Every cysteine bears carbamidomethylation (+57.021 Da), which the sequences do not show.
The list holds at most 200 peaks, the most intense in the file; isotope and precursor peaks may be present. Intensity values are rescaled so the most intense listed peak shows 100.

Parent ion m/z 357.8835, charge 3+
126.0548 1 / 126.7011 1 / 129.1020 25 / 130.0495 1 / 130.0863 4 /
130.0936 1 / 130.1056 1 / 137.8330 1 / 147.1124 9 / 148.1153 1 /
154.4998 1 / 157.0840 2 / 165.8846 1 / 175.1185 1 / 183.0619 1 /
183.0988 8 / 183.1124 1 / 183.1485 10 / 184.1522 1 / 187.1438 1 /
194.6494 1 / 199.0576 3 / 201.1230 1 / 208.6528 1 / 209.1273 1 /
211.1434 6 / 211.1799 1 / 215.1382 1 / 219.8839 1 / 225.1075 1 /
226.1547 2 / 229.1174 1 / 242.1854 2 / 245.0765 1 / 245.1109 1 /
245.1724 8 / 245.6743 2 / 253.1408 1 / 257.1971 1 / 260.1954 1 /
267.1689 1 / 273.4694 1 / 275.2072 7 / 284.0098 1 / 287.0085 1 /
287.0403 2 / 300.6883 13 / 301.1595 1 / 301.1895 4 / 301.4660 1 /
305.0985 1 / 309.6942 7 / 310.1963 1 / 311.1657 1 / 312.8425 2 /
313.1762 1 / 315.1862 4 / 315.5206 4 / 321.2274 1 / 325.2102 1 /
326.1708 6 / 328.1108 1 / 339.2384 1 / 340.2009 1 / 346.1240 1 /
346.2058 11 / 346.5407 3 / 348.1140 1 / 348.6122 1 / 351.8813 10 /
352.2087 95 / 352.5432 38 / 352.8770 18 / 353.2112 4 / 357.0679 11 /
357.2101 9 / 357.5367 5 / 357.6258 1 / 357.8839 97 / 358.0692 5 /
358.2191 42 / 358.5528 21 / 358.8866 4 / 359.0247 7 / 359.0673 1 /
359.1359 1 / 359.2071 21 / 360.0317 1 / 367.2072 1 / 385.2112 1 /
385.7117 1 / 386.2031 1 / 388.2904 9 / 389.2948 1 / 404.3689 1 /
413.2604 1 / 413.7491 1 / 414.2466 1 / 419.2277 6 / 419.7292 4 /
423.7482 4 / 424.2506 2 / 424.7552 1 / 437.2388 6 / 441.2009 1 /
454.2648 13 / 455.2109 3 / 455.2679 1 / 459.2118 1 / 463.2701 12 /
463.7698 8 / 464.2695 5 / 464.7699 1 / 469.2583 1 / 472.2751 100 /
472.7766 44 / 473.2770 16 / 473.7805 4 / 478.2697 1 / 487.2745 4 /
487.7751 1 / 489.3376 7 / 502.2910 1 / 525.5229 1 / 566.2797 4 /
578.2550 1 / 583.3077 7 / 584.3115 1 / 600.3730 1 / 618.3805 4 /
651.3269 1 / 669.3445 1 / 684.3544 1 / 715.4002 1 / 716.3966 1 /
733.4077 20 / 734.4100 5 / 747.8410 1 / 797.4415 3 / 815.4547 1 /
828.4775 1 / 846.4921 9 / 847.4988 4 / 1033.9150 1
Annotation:
ion	m/z
y1	147.11
y2	275.21
y3	388.29
y3^2	194.65
y4	489.34
y4^2	245.17
y5	618.38
y5^2	309.69
y6	733.41
y6^2	367.21
y7	846.49
y7^2	423.75
y8^2	472.28
y8^3	315.19
b2	226.15
b3	339.24
b4	454.26
b5	583.31
b6	684.35
b7	797.44
b8^2	463.27
y1-H2O	129.10
y1-NH3	130.09
y2-H2O	257.20
y5-H2O	600.37
y5-H2O^2	300.69
y6-H2O	715.40
y7-H2O	828.48
b2-NH3	209.13
b3-H2O	321.23
b4-NH3	437.24
b5-NH3	566.28
precursor-H2O^3	351.88
precursor-NH3^3	352.21
precursor^3	357.88
internal PL-CO	183.15
internal TL-CO	187.14
internal LD-CO	201.12
internal PL	211.14
internal TL	215.14
internal LD	229.12
internal LK	242.19
internal DE	245.08
internal PLD	326.17
internal DET-H2O	328.11
internal DET	346.12
internal PLDE	455.21
internal PLDETL	669.34
y1 13C	148.12
internal PL-CO 13C	184.15
y4^2 13C	245.67
y5-H2O^2 13C	301.19
y5^2 13C	310.20
y8^3 13C	315.52
precursor-NH3^3 13C	352.54
precursor-NH3^3 13C2	352.88
precursor-NH3^3 13C3	353.21
precursor^3 13C	358.22
precursor^3 13C2	358.55
precursor^3 13C3	358.89
y3 13C	389.29
y7^2 13C	424.25
y7^2 13C2	424.76
b4 13C	455.27
b8^2 13C	463.77
b8^2 13C2	464.27
b8^2 13C3	464.77
y8^2 13C	472.78
y8^2 13C2	473.28
y8^2 13C3	473.78
b5 13C	584.31
y6 13C	734.41
y7 13C	847.50
Sequence: KPLDETLKK (0.99)
Mods: none
Error: -4.6 ppm
Explained intensity: 84%
From protein: Annexin A1 (ANXA1, P04083)
Measured neutral mass: 1070.629 Da
Residues whose order the peaks leave open: none

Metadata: The sample was taken from Homo sapiens. The fragments were produced by HCD.